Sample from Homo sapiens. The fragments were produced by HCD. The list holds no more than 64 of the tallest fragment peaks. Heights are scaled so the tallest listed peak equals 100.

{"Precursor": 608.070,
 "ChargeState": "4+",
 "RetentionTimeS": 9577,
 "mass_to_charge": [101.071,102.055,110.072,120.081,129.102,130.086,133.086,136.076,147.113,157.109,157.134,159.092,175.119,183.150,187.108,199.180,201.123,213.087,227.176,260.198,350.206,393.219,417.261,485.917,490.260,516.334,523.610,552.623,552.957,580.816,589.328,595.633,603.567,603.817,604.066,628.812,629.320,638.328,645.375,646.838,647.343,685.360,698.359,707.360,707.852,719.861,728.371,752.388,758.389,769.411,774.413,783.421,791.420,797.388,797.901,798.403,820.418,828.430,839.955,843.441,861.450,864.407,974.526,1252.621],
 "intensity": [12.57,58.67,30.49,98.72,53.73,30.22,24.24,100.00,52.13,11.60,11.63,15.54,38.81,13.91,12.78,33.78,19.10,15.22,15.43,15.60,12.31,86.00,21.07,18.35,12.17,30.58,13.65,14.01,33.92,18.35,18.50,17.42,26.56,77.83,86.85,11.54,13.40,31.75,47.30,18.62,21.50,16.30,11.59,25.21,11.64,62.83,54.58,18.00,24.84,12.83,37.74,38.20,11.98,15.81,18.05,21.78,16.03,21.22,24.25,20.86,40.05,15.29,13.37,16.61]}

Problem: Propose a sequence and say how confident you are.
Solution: RIFVEESIYDEFVRRSVER
Reliability: 0.99

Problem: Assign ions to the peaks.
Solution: imm(E) = 102.06 | imm(F) = 120.08 | imm(Y) = 136.08 | y1-H2O = 157.11 | y1 = 175.12 | int SV = 187.11 | int SI = 201.12 | y8(3+) = 350.21 | y9(3+) = 393.22 | b3 = 417.26 | y11(3+) = 485.92 | y4 = 490.26 | b4 = 516.33 | y12(3+) = 523.61 | y13(3+) = 552.62 | y9-NH3(2+) = 580.82 | y9(2+) = 589.33 | y14(3+) = 595.63 | parent-H2O(4+) = 603.57 | parent-NH3(4+) = 603.82 | parent-NH3(4+) M+1 = 604.07 | y10-NH3(2+) = 638.33 | b5 = 645.38 | y10(2+) = 646.84 | b15(3+) = 647.34 | y11-NH3(2+) = 719.86 | y11(2+) = 728.37 | b18(3+) = 752.39 | y18(3+) = 758.39 | b6 = 774.41 | y13(2+) = 828.43 | b7-H2O = 843.44 | b7 = 861.45 | b8 = 974.53 | b10 = 1252.62

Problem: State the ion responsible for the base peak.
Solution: m/z 136.076 corresponds to imm(Y), i.e. the immonium ion of tyrosine.

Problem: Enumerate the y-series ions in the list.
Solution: y1, y4, y8, y9, y10, y11, y12, y13, y14 and y18.